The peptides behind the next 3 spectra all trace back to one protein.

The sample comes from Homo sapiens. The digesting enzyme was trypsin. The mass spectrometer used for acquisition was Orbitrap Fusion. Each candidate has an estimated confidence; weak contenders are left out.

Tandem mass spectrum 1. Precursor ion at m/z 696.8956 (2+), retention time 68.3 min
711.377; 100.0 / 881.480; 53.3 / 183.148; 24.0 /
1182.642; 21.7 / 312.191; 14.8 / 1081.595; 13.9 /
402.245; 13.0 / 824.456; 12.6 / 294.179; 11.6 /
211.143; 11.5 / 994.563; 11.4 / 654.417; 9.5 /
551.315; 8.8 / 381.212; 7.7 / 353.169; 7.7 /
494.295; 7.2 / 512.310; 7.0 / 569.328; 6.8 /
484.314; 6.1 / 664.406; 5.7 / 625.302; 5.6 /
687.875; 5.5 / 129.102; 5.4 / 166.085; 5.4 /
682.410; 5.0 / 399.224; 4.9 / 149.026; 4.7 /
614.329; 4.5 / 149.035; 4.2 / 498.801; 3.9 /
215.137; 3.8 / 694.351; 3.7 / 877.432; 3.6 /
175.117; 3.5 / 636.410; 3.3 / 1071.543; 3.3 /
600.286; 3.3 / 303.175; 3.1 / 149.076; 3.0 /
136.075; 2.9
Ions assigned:
y1 +R: 175.117
y2 +Q: 303.175
y3 +V: 402.245
y5 +PD: 614.329
y6 +P: 711.377
y7 +L: 824.456
y8 +G: 881.480
y9 +L: 994.563
y10 +S: 1081.595
y11 +T: 1182.642
b2 +PL: 211.143
b3 +T: 312.191
b4 +S: 399.224
b5 +L: 512.310
b6 +G: 569.328
b7 +L: 682.410
y6-NH3: 694.351
b3-H2O: 294.179
b4-H2O: 381.212
b5-H2O: 494.295
b6-H2O: 551.315
b7-H2O: 664.406
a2: 183.148
a5: 484.314
a7: 654.417
int(LT): 215.137
Call: PLTSLGLPPDVQR - 99%

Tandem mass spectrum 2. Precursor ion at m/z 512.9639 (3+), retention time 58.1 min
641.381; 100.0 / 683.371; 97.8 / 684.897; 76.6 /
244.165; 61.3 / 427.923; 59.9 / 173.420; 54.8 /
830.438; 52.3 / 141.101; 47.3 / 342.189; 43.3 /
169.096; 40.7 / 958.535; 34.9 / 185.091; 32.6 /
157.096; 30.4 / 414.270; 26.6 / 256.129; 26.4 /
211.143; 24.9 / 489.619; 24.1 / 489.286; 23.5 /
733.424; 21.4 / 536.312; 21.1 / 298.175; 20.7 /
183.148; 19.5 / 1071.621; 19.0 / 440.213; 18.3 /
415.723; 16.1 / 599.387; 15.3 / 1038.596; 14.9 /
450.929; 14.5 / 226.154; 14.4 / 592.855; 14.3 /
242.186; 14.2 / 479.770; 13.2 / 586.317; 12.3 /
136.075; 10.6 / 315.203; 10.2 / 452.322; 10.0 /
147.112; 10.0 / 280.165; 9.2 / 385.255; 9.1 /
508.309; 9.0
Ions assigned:
y1 +K: 147.112
y2 +P: 244.165
y3 +A: 315.203
y4 +V: 414.270
y6 +GD: 586.317
y7 +P: 683.371
y7++: 342.189
y8 +F: 830.438
y8++: 415.723
y9 +K: 958.535
y9++: 479.770
y10 +I: 1071.621
y10++: 536.312
y11++ +I: 592.855
y12++ +P: 641.381
y12+++: 427.923
y13++ +S: 684.897
y14++ +P: 733.424
y14+++: 489.286
b2 +AP: 169.096
b3 +S: 256.129
y2-H2O: 226.154
y3-NH3: 298.175
a2: 141.101
int(PS-CO): 157.096
int(PI-CO): 183.148
int(PS): 185.091
int(PI): 211.143
int(IK): 242.186
int(PGDVA): 440.213
int(PIIK): 452.322
int(PSPII): 508.309
int(PIIKF): 599.387
y14+++ M+1: 489.619
Call: APSPIIKFPGDVAPK - 99%

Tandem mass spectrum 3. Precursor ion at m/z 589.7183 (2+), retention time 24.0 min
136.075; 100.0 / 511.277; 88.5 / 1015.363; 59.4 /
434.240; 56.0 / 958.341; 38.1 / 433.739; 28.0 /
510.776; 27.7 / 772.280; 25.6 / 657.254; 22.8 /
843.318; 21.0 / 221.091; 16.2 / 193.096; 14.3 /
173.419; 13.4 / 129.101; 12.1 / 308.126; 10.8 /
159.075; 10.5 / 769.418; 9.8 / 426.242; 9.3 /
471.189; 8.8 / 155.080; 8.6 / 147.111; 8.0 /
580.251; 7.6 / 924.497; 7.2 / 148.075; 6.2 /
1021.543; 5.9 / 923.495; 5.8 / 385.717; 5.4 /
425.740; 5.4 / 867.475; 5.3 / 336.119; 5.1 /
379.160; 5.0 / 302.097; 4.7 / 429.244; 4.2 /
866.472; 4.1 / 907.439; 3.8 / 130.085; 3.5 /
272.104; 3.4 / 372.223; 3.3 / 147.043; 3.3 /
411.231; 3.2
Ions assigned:
y1 +K: 147.111
y2 +C[Carboxymethyl]: 308.126
y3 +Y: 471.189
y5 +GE: 657.254
y6 +D: 772.280
y7 +A: 843.318
y8 +N[Deamidated]: 958.341
y9 +G: 1015.363
b2 +YG: 221.091
b3 +N[Deamidated]: 336.119
y1-H2O: 129.101
y1-NH3: 130.085
a2: 193.096
int(N[Deamidated]AD): 302.097
imm(Y): 136.075
Call: YGN[Deamidated]ADGEYC[Carboxymethyl]K - 99%

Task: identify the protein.
72 kDa type IV collagenase (MMP2, P08253).

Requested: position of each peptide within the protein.
APSPIIKFPGDVAPK (30-44), YGNADGEYCK (225-234), PLTSLGLPPDVQR (555-567).

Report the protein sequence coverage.
Sequence coverage: 38/660 residues, 6%.